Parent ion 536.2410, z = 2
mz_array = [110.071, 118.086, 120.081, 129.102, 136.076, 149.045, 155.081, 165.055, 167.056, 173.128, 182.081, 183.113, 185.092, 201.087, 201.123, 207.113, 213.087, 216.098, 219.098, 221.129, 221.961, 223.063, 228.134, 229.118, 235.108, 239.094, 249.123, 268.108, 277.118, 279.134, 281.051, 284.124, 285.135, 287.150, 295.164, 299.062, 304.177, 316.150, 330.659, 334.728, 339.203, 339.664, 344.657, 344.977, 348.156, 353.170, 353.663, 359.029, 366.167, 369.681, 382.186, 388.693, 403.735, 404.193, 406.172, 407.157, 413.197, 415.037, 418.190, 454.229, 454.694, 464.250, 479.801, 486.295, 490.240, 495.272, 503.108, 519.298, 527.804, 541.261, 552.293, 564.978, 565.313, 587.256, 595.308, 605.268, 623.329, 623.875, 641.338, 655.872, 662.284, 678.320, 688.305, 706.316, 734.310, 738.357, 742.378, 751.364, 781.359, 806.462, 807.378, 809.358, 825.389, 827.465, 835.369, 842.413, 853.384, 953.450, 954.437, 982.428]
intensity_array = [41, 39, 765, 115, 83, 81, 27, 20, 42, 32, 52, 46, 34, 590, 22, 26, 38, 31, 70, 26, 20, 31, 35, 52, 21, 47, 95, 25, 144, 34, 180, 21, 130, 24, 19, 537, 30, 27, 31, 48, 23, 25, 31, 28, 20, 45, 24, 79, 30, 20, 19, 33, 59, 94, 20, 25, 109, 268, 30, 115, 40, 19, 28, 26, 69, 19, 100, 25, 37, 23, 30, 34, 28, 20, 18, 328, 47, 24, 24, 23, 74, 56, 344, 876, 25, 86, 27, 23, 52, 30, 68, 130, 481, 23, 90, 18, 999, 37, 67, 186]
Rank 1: FRADDTFEA (prob. 0.99)
Modified residues: none
Chemical formula: C47H66N12O17
Precursor mass error: +0.5 ppm
Bond coverage: 6 of 8
From protein: Elongin-B (ELOB, Q15370)
Protein positions: 79-87
Taxon: Homo sapiens
Precursor neutral mass: 1070.467 Da
Order taken from the database: F1-R2, A3-D4
Identified fragments: 120.081 F immonium, 201.087 y2-H2O+, 219.098 y2+, 221.129 internal TF-CO, 249.123 internal TF, 277.118 internal FE, 287.150 b2-NH3+, 304.177 b2+, 344.657 b6-H2O++, 348.156 y3-H2O+, 353.663 b6++, 366.167 y3+, 418.190 b7-H2O++, 490.240 b4+, 587.256 b5-H2O+, 605.268 b5+, 678.320 a6+, 688.305 b6-H2O+, 706.316 b6+, 825.389 a7+, 835.369 b7-H2O+, 853.384 b7+, 954.437 a8+, 982.428 b8+

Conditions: Biological source: Homo sapiens. Recorded for this sample: extract: HLA-I bound peptides (immunoprecipitation). The experiment did not involve protease digestion of the sample. Mass spectrometer Orbitrap Fusion Lumos, fragmentation HCD.